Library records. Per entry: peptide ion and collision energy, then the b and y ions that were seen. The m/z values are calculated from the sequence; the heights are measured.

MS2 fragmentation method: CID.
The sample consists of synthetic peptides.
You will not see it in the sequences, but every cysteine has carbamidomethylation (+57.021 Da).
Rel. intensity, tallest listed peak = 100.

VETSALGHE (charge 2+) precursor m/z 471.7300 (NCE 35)
229.118 ; intensité 46 = b2
285.119 ; intensité 2 = y2
330.166 ; intensité 8 = b3
342.141 ; intensité 18 = y3
357.674 ; intensité 3 = y7 2+
398.203 ; intensité 3 = b8 2+
417.198 ; intensité 3 = b4
455.225 ; intensité 18 = y4
488.235 ; intensité 6 = b5
526.262 ; intensité 8 = y5
601.319 ; intensité 8 = b6
613.294 ; intensité 16 = y6
714.342 ; intensité 100 = y7
795.400 ; intensité 2 = b8
843.384 ; intensité 4 = y8

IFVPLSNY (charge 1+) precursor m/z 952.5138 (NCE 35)
383.156 ; intensité 3 = y3
570.365 ; intensité 3 = b5
593.293 ; intensité 100 = y5
657.397 ; intensité 6 = b6
692.361 ; intensité 13 = y6
771.440 ; intensité 9 = b7

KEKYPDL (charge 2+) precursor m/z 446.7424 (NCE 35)
132.102 ; intensité 2 = y1
247.129 ; intensité 8 = y2
258.145 ; intensité 5 = b2
323.682 ; intensité 4 = b5 2+
344.182 ; intensité 42 = y3
381.195 ; intensité 100 = b6 2+
382.695 ; intensité 3 = y6 2+
386.240 ; intensité 10 = b3
507.245 ; intensité 20 = y4
549.303 ; intensité 14 = b4
635.340 ; intensité 22 = y5
646.356 ; intensité 4 = b5
761.383 ; intensité 8 = b6
764.383 ; intensité 61 = y6

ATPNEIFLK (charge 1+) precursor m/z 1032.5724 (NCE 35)
407.265 ; intensité 21 = y3
513.230 ; intensité 5 = b5
520.349 ; intensité 21 = y4
626.314 ; intensité 10 = b6
649.392 ; intensité 7 = y5
763.435 ; intensité 2 = y6
773.383 ; intensité 15 = b7
860.488 ; intensité 100 = y7
886.467 ; intensité 19 = b8
961.535 ; intensité 3 = y8

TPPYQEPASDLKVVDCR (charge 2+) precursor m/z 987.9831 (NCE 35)
335.150 ; intensité 45 = y2
450.177 ; intensité 7 = y3
459.224 ; intensité 3 = b4
502.763 ; intensité 2 = y8 2+
549.245 ; intensité 9 = y4
587.282 ; intensité 7 = b5
630.324 ; intensité 4 = y11 2+
648.313 ; intensité 12 = y5
713.864 ; intensité 2 = b13 2+
716.325 ; intensité 26 = b6
758.875 ; intensité 1 = y13 2+
776.408 ; intensité 7 = y6
820.912 ; intensité 1 = b15 2+
840.406 ; intensité 1 = y14 2+
884.415 ; intensité 3 = b8
888.933 ; intensité 36 = y15 2+
889.492 ; intensité 100 = y7
937.459 ; intensité 45 = y16 2+
971.447 ; intensité 20 = b9
1004.519 ; intensité 4 = y8
1086.474 ; intensité 14 = b10
1091.551 ; intensité 5 = y9
1162.589 ; intensité 3 = y10
1199.558 ; intensité 4 = b11
1259.641 ; intensité 66 = y11
1327.653 ; intensité 6 = b12
1388.684 ; intensité 17 = y12
1426.721 ; intensité 7 = b13
1516.742 ; intensité 5 = y13
1525.790 ; intensité 8 = b14
1640.817 ; intensité 27 = b15
1679.806 ; intensité 6 = y14
1776.859 ; intensité 12 = y15
1800.847 ; intensité 1 = b16

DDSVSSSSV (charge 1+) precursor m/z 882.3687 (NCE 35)
292.150 ; intensité 2 = y3
318.093 ; intensité 6 = b3
379.182 ; intensité 3 = y4
417.162 ; intensité 10 = b4
466.214 ; intensité 69 = y5
504.194 ; intensité 31 = b5
565.283 ; intensité 16 = y6
591.226 ; intensité 33 = b6
652.315 ; intensité 12 = y7
678.258 ; intensité 70 = b7
765.290 ; intensité 100 = b8
767.342 ; intensité 5 = y8

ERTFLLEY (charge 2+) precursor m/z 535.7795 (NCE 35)
182.081 ; intensité 49 = y1
286.151 ; intensité 4 = b2
311.124 ; intensité 24 = y2
380.721 ; intensité 4 = b6 2+
387.199 ; intensité 2 = b3
424.208 ; intensité 16 = y3
445.243 ; intensité 40 = b7 2+
471.258 ; intensité 4 = y7 2+
647.351 ; intensité 22 = b5
684.360 ; intensité 2 = y5
760.435 ; intensité 62 = b6
785.408 ; intensité 4 = y6
889.478 ; intensité 100 = b7
941.509 ; intensité 1 = y7

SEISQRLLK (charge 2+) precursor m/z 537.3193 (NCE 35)
217.082 ; intensité 24 = b2
260.197 ; intensité 10 = y2
330.166 ; intensité 10 = b3
351.182 ; intensité 5 = b6 2+
372.740 ; intensité 10 = y6 2+
373.281 ; intensité 10 = y3
407.725 ; intensité 10 = b7 2+
429.282 ; intensité 57 = y7 2+
464.267 ; intensité 10 = b8 2+
493.803 ; intensité 10 = y8 2+
529.382 ; intensité 100 = y4
657.441 ; intensité 19 = y5
701.358 ; intensité 14 = b6
744.473 ; intensité 43 = y6
814.442 ; intensité 29 = b7
857.557 ; intensité 19 = y7
927.526 ; intensité 57 = b8